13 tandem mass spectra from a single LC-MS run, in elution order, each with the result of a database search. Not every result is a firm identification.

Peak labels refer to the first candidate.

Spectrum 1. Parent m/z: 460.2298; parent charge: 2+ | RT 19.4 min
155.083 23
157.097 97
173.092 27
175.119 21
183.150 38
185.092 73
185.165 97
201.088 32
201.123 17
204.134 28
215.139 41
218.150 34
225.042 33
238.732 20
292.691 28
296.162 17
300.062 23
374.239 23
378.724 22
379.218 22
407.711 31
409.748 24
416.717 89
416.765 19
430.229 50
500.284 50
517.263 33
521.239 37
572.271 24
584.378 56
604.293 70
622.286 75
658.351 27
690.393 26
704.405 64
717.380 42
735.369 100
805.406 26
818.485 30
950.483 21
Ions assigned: 218.15 is y2 +AK, 521.24 is y4 +C(pam)E, 622.29 is y5 +T, 735.37 is y6 +L, 416.72 is y7 2+ +P, 185.09 is b2 +SP, 201.12 is y2-NH3, 407.71 is y7-H2O 2+, 157.10 is a2
First choice: SPLTC(pam)EAK [75%]

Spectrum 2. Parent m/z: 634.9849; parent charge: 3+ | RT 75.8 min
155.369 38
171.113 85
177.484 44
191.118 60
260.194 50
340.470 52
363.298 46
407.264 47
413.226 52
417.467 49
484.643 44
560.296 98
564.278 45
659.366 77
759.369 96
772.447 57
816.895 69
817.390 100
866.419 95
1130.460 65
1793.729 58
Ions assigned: 413.23 is y3 +THR, 560.30 is y4 +F, 659.37 is y5 +V, 772.45 is y6 +I, 759.37 is y13 2+, 816.90 is y14 2+ +D, 866.42 is y15 2+ +V, 171.11 is b2 +GI, 817.39 is y14 2+ 13C
First choice: GIVDGNEDKSDIVFTHR as its M+1 isotope [90%]
Modifications: none | Chemical formula: C81H128N24O29 | Calculated mass: 1900.9279 Da | Intensity explained: 55% | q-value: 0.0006 | Source protein: Porin (aq_1862, O67714) | Location: 51-67 | Taxon: Aquifex aeolicus

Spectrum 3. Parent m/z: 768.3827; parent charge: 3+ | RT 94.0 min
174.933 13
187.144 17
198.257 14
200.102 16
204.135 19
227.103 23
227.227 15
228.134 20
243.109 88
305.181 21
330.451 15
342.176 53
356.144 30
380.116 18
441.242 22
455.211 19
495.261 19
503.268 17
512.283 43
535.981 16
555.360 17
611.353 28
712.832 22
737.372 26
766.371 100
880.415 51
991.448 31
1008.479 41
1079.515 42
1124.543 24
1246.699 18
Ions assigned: 204.14 is y2 +GK, 305.18 is y3 +T, 766.37 is y7, 880.42 is y8 +N, 1008.48 is y9 +Q, 1079.52 is y10 +A, 243.11 is b3 +GGQ, 342.18 is b4 +V, 441.24 is b5 +V, 512.28 is b6 +A, 611.35 is b7 +V, 1124.54 is b12, 991.45 is y9-NH3, 495.26 is b6-NH3, 200.10 is internal AQ, 227.10 is internal PE, 228.13 is internal QV, 356.14 is internal PEE, 455.21 is internal PEEV
First choice: GGQVVAVGTPEEVAQNPNSYTGK as its M+1 isotope [99%]
Modifications: none | Chemical formula: C98H156N28O36 | Calculated mass: 2301.1237 Da | Intensity explained: 77% | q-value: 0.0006 | Source protein: UvrABC system protein A (uvrA, O66911) | Location: 891-913 | Taxon: Aquifex aeolicus

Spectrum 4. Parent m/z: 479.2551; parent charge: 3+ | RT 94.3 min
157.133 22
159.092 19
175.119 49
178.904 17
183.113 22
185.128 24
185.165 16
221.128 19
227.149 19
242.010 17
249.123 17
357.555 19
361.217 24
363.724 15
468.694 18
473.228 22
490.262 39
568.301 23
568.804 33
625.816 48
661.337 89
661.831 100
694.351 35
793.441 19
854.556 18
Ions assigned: 175.12 is y1 +R, 361.22 is y3 +VS, 490.26 is y4 +E, 694.35 is y6 +GF, 568.30 is y9 2+ +RWV, 625.82 is y10 2+ +D, 661.34 is y11 2+ +A, 185.13 is b2 +IA, 157.13 is a2, 159.09 is immonium W, 568.80 is y9 2+ 13C
First choice: IADRWVGFEVSR as its M+1 isotope [99%]
Modifications: none | Chemical formula: C65H99N19O18 | Calculated mass: 1433.7415 Da | Intensity explained: 55% | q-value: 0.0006 | Source protein: Reverse gyrase 1 (rgy1, O67037) | Location: 756-767 | Taxon: Aquifex aeolicus

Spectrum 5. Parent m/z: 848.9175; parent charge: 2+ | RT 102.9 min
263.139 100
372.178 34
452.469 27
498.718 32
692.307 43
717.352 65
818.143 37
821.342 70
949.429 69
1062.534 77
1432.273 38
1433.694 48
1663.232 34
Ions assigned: 692.31 is y5, 821.34 is y6 +E, 949.43 is y7 +K, 1062.53 is y8 +I, 1433.69 is y11 +LEE, 717.35 is y11 2+, 263.14 is b2 +VY, 372.18 is internal LEE
First choice: VYLEEIKELC(cam)RED as its M+1 isotope [90%]
Modifications: carbamidomethylation on C10 | Chemical formula: C73H118N18O26S | Calculated mass: 1694.8185 Da | Intensity explained: 75% | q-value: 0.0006 | Source protein: Small ribosomal subunit biogenesis GTPase RsgA (rsgA, O66555) | Location: 290-302 | Taxon: Aquifex aeolicus

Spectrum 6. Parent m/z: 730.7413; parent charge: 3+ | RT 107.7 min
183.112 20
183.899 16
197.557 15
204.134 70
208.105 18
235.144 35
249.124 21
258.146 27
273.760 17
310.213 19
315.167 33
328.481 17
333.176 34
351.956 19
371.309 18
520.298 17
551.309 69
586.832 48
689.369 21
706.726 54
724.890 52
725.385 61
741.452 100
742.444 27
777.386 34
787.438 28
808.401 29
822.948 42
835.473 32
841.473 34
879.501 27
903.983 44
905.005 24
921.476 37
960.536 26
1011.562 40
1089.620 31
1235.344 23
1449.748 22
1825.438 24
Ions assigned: 204.13 is y2 +GK, 333.18 is y3 +E, 741.45 is y7, 835.47 is y15 2+, 903.98 is y16 2+ +H, 960.54 is y17 2+ +L, 706.73 is y19 3+ +PT, 520.30 is b5, 551.31 is b10 2+, 586.83 is b11 2+ +A, 724.89 is b13 2+ +FE, 822.95 is b15 2+ +PV, 879.50 is b16 2+ +L, 315.17 is y3-H2O, 310.21 is internal PVL
First choice: APTLHRPSIQAFEPVLVEGK as its M+1 isotope [99%]
Modifications: none | Chemical formula: C100H161N27O28 | Calculated mass: 2188.2004 Da | Intensity explained: 50% | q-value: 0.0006 | Source protein: DNA-directed RNA polymerase subunit beta' (rpoC, O67763) | Location: 556-575 | Taxon: Aquifex aeolicus

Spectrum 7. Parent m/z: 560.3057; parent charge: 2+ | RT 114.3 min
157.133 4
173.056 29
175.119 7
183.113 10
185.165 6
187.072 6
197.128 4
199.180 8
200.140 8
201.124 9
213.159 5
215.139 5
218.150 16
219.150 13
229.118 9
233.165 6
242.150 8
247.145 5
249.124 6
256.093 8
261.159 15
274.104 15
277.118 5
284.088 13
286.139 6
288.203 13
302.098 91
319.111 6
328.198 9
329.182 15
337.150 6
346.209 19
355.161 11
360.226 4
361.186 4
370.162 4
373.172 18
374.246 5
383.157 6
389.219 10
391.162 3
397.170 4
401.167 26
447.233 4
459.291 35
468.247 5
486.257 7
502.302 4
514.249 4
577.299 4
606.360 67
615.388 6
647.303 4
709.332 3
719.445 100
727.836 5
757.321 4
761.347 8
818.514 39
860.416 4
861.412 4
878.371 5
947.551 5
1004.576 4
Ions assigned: 218.15 is y2 +AK, 346.21 is y3 +Q, 459.29 is y4 +L, 606.36 is y5 +F, 719.45 is y6 +L, 360.23 is y6 2+, 818.51 is y7 +V, 947.55 is y8 +E, 1004.58 is y9 +G, 173.06 is b2 +N(deam)G, 302.10 is b3 +E, 401.17 is b4 +V, 514.25 is b5 +L, 200.14 is y2-H2O, 201.12 is y2-NH3, 328.20 is y3-H2O, 329.18 is y3-NH3, 284.09 is b3-H2O, 383.16 is b4-H2O, 274.10 is a3, 373.17 is a4, 486.26 is a5, 185.17 is internal VL-CO, 187.07 is internal GE, 213.16 is internal VL, 229.12 is internal EV, 233.17 is internal LF-CO, 242.15 is internal LQ, 261.16 is internal LF, 286.14 is internal GEV, 374.25 is internal LFL, 389.22 is internal FLQ, 502.30 is internal LFLQ
First choice: N(deam)GEVLFLQAK [99%]
Modifications: deamidation on N1 | Chemical formula: C51H82N12O16 | Calculated mass: 1118.5972 Da | Intensity explained: 77% | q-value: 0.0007 | Source protein: Succinate dehydrogenase flavoprotein subunit (frdA, O66855) | Location: 180-189 | Taxon: Aquifex aeolicus

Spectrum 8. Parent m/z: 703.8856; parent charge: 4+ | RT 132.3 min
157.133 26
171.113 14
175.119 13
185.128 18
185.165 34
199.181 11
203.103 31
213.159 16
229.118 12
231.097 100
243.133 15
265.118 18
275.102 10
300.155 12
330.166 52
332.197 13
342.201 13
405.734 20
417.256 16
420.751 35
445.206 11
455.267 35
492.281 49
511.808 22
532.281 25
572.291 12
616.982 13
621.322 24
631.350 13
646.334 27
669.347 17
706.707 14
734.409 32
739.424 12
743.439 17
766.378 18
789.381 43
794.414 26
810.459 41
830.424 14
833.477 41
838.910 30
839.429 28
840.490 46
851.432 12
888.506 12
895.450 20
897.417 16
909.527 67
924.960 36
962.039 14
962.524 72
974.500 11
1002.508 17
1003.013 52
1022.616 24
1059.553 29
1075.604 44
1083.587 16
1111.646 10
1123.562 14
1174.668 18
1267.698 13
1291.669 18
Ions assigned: 175.12 is y1 +R, 417.26 is y3 +NK, 532.28 is y4 +N(deam), 631.35 is y5 +V, 794.41 is y6 +Y, 1123.56 is y9 +SEI, 1291.67 is y11 +PA, 646.33 is y11 2+, 789.38 is y14 2+ +GND, 838.91 is y15 2+ +V, 895.45 is y16 2+ +L, 739.42 is b7, 810.46 is b8 +A, 405.73 is b8 2+, 909.53 is b9 +V, 455.27 is b9 2+, 1022.62 is b10 +I, 511.81 is b10 2+, 330.17 is internal SEI
First choice: GFRPPALAVILVGNDPASEIYVN(deam)NKR as its M+1 isotope [75%]

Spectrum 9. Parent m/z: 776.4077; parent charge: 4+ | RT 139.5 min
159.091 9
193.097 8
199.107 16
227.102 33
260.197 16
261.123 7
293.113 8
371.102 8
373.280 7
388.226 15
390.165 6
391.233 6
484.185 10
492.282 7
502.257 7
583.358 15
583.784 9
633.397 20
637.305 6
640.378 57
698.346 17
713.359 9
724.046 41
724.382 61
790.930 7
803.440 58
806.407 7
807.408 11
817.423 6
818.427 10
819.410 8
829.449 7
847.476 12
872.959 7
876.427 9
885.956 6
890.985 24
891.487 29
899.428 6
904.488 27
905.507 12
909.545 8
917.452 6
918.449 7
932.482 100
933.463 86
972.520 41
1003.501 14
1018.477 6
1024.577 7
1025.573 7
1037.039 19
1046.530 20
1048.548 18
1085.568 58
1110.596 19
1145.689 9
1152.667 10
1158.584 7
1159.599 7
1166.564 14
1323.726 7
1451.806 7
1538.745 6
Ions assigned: 260.20 is y2 +IK, 373.28 is y3 +I, 633.40 is y5 +PY, 909.55 is y7 +YL, 1024.58 is y8 +D, 1152.67 is y9 +K, 1451.81 is y12 +EGI, 790.93 is y13 2+ +E, 847.48 is y14 2+ +L, 890.99 is y15 2+ +S, 972.52 is y16 2+ +Y, 1037.04 is y17 2+ +E, 1085.57 is y18 2+ +P, 724.05 is y18 3+, 583.36 is b5, 640.38 is b6 +G, 803.44 is b7 +Y, 932.48 is b8 +E, 1158.58 is b10 +PE, 904.49 is a8, 199.11 is internal EP-CO, 227.10 is internal EP, 261.12 is internal PY, 293.11 is internal YE, 390.17 is internal YEP, 724.38 is y18 3+ 13C, 891.49 is y15 2+ 13C, 1025.57 is y8 13C
First choice: IREALGYEPEYSLEEGIKDYLPYIIK as its M+1 isotope [99%]
Modifications: none | Chemical formula: C145H221N31O44 | Calculated mass: 3100.6009 Da | Intensity explained: 63% | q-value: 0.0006 | Source protein: ADP-L-glycero-D-manno-heptose-6-epimerase (rfaD, O66675) | Location: 281-306 | Taxon: Aquifex aeolicus

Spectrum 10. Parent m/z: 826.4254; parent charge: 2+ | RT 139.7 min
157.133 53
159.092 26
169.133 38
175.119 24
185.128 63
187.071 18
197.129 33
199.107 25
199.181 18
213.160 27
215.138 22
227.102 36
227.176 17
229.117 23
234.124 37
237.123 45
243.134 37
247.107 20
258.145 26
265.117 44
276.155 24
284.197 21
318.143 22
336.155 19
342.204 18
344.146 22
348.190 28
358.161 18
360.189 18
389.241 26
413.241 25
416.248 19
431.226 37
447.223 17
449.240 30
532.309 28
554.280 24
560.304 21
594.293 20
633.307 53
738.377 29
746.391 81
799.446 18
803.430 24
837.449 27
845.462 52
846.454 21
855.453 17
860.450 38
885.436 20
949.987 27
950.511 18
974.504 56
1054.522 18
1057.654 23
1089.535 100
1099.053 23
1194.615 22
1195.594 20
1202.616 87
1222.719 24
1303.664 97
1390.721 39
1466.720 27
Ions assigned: 276.16 is y2 +EK, 389.24 is y3 +I, 633.31 is y5 +ED, 746.39 is y6 +I, 845.46 is y7 +V, 974.50 is y8 +E, 1089.54 is y9 +D, 1202.62 is y10 +L, 1303.66 is y11 +T, 1466.72 is y12 +Y, 185.13 is b2 +LA, 348.19 is b3 +Y, 449.24 is b4 +T, 258.15 is y2-H2O, 431.23 is b4-H2O, 157.13 is a2, 197.13 is internal TL-H2O, 213.16 is internal VI, 215.14 is internal TL, 229.12 is internal LD, 237.12 is internal YT-CO, 243.13 is internal IE, 247.11 is internal YT-H2O, 265.12 is internal YT, 318.14 is internal AYT-H2O, 336.16 is internal AYT, 342.20 is internal EVI, 344.15 is internal DEV, 358.16 is internal LDE
First choice: LAYTLDEVIEDIEK as its M+1 isotope [99%]
Modifications: none | Chemical formula: C74H119N15O27 | Calculated mass: 1649.8400 Da | Intensity explained: 59% | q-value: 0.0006 | Source protein: Uncharacterized protein aq_054 (aq_054, O66466) | Location: 102-115 | Taxon: Aquifex aeolicus

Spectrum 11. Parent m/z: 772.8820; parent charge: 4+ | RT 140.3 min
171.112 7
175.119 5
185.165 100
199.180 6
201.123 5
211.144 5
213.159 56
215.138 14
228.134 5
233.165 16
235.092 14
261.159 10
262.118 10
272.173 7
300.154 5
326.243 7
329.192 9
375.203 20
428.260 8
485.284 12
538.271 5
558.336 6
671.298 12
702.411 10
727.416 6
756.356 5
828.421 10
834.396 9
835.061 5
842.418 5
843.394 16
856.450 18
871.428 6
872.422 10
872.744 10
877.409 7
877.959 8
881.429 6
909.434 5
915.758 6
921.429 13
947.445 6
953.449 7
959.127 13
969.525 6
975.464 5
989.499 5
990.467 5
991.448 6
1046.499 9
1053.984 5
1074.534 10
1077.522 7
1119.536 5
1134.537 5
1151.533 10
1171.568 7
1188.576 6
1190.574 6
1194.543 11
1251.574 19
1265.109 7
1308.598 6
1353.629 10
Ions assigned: 235.09 is y2 +TD, 671.30 is y6, 947.45 is y8 +YL, 538.27 is y9 2+ +K, 1190.57 is y10 +D, 1353.63 is y11 +Y, 756.36 is y13 2+ +SA, 1053.98 is y18 2+, 1194.54 is y21 2+ +SGH, 834.40 is y22 3+ +L, 921.43 is y24 3+ +FN, 959.13 is y25 3+ +L, 213.16 is b2 +VI, 326.24 is b3 +L, 185.17 is a2, 201.12 is internal LS, 215.14 is internal LT, 228.13 is internal NL, 233.17 is internal LF-CO, 261.16 is internal LF, 262.12 is internal FN, 300.15 is internal GEL, 375.20 is internal LFN
First choice: VILFNLSGHGYFDLSAYDKYLHGELTD as its M+1 isotope [80%]; else VILFN(deam)LSGHGYFDLSAYDKYLHGELTD [20%]
Source protein: Tryptophan synthase beta chain 2 (trpB2, O67409) | Location: 408-434 | Taxon: Aquifex aeolicus

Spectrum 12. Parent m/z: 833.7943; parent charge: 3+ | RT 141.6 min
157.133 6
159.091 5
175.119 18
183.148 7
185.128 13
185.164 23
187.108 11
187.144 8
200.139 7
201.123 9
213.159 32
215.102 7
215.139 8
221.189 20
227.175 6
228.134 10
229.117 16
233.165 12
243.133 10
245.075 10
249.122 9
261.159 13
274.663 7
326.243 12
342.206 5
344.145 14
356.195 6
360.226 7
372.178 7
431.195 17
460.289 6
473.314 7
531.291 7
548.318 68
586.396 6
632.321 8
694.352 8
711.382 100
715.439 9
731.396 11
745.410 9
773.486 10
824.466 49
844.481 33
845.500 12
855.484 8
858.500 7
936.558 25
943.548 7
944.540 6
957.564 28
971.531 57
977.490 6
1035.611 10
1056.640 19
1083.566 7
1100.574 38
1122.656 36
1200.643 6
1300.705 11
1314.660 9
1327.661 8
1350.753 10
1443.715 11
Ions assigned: 175.12 is y1 +R, 548.32 is y4 +PYL, 274.66 is y4 2+, 711.38 is y5 +Y, 356.20 is y5 2+, 824.47 is y6 +I, 971.53 is y7 +F, 1100.57 is y8 +E, 1314.66 is y10 +DV, 1443.72 is y11 +E, 1200.64 is y19 2+, 213.16 is b2 +VL, 326.24 is b3 +I, 473.31 is b4 +F, 586.40 is b5 +L, 715.44 is b6 +E, 844.48 is b7 +E, 957.56 is b8 +L, 1056.64 is b9 +V, 1300.71 is b11 +ED, 531.29 is y4-NH3, 694.35 is y5-NH3, 185.16 is a2, 187.11 is internal DV-CO, 201.12 is internal VE-CO, 215.10 is internal DV, 215.14 is internal LE-CO, 227.18 is internal LI, 229.12 is internal VE, 233.17 is internal IF-CO, 243.13 is internal LE, 245.08 is internal ED, 261.16 is internal IF, 344.15 is internal VED, 372.18 is internal LEE
First choice: VLIFLEELVEDVEFIYPYLR [90%]
Modifications: none | Chemical formula: C122H183N23O33 | Calculated mass: 2498.3349 Da | Intensity explained: 70% | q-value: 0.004 | Source protein: Protease I (pfpI, O66869) | Location: 4-23 | Taxon: Aquifex aeolicus

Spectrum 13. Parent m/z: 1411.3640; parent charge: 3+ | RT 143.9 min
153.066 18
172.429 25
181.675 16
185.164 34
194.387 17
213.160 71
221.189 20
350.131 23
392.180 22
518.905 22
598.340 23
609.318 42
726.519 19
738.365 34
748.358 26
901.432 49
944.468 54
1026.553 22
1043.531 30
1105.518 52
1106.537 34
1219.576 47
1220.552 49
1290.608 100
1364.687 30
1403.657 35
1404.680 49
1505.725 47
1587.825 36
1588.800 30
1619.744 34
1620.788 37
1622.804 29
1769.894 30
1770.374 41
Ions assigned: 609.32 is y5, 738.37 is y6 +E, 901.43 is y7 +Y, 1105.52 is y9 +GF, 1219.58 is y10 +N, 1290.61 is y11 +A, 1403.66 is y12 +L, 1619.74 is y14 +DT, 1364.69 is y23 2+, 1769.89 is y31 2+, 213.16 is b2 +VL, 748.36 is b7, 944.47 is b9 +PV, 1043.53 is b10 +V, 185.16 is a2, 1404.68 is parent-NH3 3+
First choice: VLADYEGPVVITEDKVIYFTDELDTLANGFYEGEYIK as its M+3 isotope [60%]; else VLADYEGPVVITEDKVIYFTDELDTLAN(deam)GFYEGEYIK as its M+2 isotope [25%]
Source protein: Uncharacterized protein aq_545 (aq_545, O66822) | Location: 165-201 | Taxon: Aquifex aeolicus

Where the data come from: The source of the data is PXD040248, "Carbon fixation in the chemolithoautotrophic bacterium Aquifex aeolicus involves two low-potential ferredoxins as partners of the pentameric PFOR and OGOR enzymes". Source organism: Aquifex aeolicus. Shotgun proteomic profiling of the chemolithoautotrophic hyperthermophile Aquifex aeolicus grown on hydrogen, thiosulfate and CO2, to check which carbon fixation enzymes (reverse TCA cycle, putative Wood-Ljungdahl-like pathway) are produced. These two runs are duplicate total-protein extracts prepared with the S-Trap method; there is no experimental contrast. Experimental condition: strain: VF5; material: cells; medium: SME mineral medium with H2/CO2 and thiosulfate; time: late exponential phase; extract: soluble fraction. The proteins had been digested by trypsin. Mass spectrometer Q Exactive, fragmentation HCD.